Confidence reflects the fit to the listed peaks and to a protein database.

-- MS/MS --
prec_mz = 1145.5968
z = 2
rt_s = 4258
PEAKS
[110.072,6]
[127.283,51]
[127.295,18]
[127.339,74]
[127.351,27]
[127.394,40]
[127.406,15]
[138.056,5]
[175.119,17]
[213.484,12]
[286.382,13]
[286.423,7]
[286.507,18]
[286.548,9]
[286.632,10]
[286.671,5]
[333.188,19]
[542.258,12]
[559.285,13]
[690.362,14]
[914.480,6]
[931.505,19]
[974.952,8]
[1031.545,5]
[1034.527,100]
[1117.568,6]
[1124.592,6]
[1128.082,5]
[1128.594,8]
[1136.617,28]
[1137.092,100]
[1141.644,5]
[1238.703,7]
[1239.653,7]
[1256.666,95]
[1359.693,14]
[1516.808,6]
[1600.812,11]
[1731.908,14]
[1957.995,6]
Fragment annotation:
175.119  y1
333.188  y3
559.285  y5
1034.527  y9
1359.693  y12
1600.812  y14
690.362  b6
931.505  b8
1141.644  b10
1256.666  b11
1516.808  b13
1731.908  b15
1957.995  b17
542.258  y5-NH3
914.480  b8-NH3
1239.653  b11-NH3
1137.092  prec-NH3++
Proposed sequence: RLYGAELQPLDFISQPEASR 0.90
Mods: none; Elemental formula: C102H160N28O32; Calculated mass: 2289.1753 Da; Error: +1.6 ppm; Cleavages seen: 8 of 19; Source protein: Serpin B6 (serpinb1l3, Q7T309); Position in protein: 111-130; Observed mass: 2289.179 Da

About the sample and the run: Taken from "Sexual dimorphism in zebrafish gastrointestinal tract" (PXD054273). Sample from Danio rerio. Sample details: material: gastrointestinal tract. Cleaved with trypsin. The mass spectrometer used was Q Exactive HF, with HCD as the fragmentation method.